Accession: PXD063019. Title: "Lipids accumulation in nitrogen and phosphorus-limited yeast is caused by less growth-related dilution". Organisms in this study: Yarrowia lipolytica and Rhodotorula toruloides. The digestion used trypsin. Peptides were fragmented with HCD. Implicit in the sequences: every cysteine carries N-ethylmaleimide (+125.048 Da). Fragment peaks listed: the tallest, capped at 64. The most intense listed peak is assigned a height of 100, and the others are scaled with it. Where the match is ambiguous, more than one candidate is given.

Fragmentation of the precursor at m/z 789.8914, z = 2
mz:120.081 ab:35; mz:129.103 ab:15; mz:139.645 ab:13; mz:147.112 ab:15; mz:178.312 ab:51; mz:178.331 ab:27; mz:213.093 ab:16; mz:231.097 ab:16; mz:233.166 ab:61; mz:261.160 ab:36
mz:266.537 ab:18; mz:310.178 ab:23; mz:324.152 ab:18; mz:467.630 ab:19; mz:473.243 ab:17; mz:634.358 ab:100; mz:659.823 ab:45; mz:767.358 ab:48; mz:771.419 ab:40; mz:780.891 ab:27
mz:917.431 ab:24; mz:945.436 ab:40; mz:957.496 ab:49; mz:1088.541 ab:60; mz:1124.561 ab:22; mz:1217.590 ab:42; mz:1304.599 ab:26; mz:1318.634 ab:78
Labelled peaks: 147.112 -> y1 +K; 310.178 -> y2 +Y; 634.358 -> y5 +PNI; 771.419 -> y6 +H; 957.496 -> y7 +W; 1088.541 -> y8 +M; 1217.590 -> y9 +E; 1318.634 -> y10 +T; 659.823 -> y10^2; 261.160 -> b2 +FL; 945.436 -> b7; 129.103 -> y1-H2O; 473.243 -> b4-H2O; 233.166 -> a2; 780.891 -> parent-H2O^2; 231.097 -> int TE; 120.081 -> imm(F)
Call: FLTEMWHPNIYK (99%)
Mods: none; Formula: C76H107N17O18S; Precursor error: -1.2 ppm; Bonds covered: 8 of 11; Observed mass: 1577.768 Da